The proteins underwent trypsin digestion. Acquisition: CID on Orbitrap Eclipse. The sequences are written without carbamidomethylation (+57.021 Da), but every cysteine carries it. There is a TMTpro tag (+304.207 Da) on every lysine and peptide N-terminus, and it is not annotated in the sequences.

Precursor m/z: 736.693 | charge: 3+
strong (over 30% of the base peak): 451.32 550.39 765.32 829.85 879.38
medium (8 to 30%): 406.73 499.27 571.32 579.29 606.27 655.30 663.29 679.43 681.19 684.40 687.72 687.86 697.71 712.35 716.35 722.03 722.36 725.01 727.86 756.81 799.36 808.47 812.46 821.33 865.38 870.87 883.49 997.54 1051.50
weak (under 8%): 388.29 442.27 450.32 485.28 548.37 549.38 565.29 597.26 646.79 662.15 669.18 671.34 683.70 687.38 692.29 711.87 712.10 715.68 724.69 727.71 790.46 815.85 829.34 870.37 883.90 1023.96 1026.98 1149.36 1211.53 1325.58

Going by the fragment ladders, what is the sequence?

Precursor (3+) at m/z 736.693: neutral mass 2207.057 Da.

Reading from the C-terminal end, the y series starts at water plus a proton (19.018):
y1 451.32: +432.30 = K(+304.21)
y2 550.39: +99.07 = V
y3 679.43: +129.04 = E
y4 808.47: +129.04 = E
y5 1051.50: +243.03 = Y(+79.97)
y6 1211.53: +160.03 = C(+57.02)
y7 1325.58: +114.05 = N
Last y ion to MH+: 882.48 = residues not identified by this step

The b-ion series, read from the N-terminus, with a start of 1.007 (one proton):
b1 442.27: +441.26 = H with the terminal +304.21
b2 571.32: +129.05 = E
b3 684.40: +113.08 = L/I
b4 812.46: +128.06 = Q
b5 883.49: +71.03 = A
b6 997.54: +114.05 = N

Assigned peptide HELQANCY[Phospho]EEVK, theoretical mass 2207.058 Da. Note that the steps do not separate L from I.

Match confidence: firm, 99%
Peaks accounted for: 451.32 -> y1 +K; 550.39 -> y2 +V; 679.43 -> y3 +E; 808.47 -> y4 +E; 1051.50 -> y5 +Y[Phospho]; 1211.53 -> y6 +C; 606.27 -> y6²⁺; 1325.58 -> y7 +N; 663.29 -> y7²⁺; 883.90 -> y11²⁺; 442.27 -> b1 +H; 571.32 -> b2 +E; 684.40 -> b3 +L; 812.46 -> b4 +Q; 406.73 -> b4²⁺; 883.49 -> b5 +A; 997.54 -> b6 +N; 499.27 -> b6²⁺; 579.29 -> b7²⁺ +C; 765.32 -> b9²⁺ +Y[Phospho]E; 829.85 -> b10²⁺ +E; 879.38 -> b11²⁺ +V; 790.46 -> y4-H2O; 597.26 -> y6-H2O²⁺; 692.29 -> b8-NH3²⁺; 756.81 -> b9-NH3²⁺; 821.33 -> b10-NH3²⁺; 870.37 -> b11-H2O²⁺; 870.87 -> b11-NH3²⁺; 662.15 -> internal CY[Phospho]EE